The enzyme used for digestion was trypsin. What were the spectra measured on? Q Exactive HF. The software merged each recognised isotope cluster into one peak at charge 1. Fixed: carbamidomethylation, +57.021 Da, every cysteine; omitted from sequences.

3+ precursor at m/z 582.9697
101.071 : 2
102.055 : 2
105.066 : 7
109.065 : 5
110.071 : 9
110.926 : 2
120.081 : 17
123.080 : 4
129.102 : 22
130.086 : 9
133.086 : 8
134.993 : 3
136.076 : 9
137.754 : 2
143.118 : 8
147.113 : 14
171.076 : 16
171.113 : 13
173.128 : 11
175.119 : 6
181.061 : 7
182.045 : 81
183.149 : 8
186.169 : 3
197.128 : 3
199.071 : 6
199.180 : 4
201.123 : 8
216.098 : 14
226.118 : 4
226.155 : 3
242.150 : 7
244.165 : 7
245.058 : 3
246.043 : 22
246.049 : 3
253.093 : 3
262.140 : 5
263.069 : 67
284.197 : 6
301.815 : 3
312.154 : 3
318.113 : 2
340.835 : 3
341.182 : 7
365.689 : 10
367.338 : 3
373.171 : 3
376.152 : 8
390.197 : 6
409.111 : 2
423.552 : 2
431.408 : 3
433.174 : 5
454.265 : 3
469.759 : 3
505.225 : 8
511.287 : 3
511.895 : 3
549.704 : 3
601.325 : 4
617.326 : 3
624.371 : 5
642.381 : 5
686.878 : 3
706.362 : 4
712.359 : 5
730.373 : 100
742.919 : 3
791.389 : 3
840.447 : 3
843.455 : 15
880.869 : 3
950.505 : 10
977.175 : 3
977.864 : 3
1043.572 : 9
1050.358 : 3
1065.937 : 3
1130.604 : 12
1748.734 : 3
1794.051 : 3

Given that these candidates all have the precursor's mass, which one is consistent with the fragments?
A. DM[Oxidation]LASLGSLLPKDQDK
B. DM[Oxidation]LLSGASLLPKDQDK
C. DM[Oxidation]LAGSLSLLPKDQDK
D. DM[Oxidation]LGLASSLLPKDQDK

D, i.e. DM[Oxidation]LGLASSLLPKDQDK. b and y ions matched in the spectrum: 11 for A, 11 for B, 11 for C and 14 for D.

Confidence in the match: secure, 99%
Interpreted peaks:
147.113: y1+
262.140: y2+
390.197: y3+
505.225: y4+
730.373: y6+
365.689: y6++
843.455: y7+
1043.572: y9+
1130.604: y10+
601.325: y11++
742.919: y14++
263.069: b2+
376.152: b3+
433.174: b4+
129.102: y1-H2O+
130.086: y1-NH3+
373.171: y3-NH3+
712.359: y6-H2O+
199.071: b2-CH4SO+
245.058: b2-H2O+
312.154: b3-CH4SO+
840.447: b9-CH4SO+
242.150: int(GLA)
284.197: int(LGL)
341.182: int(PKD)
454.265: int(LPKD)
101.071: Q immonium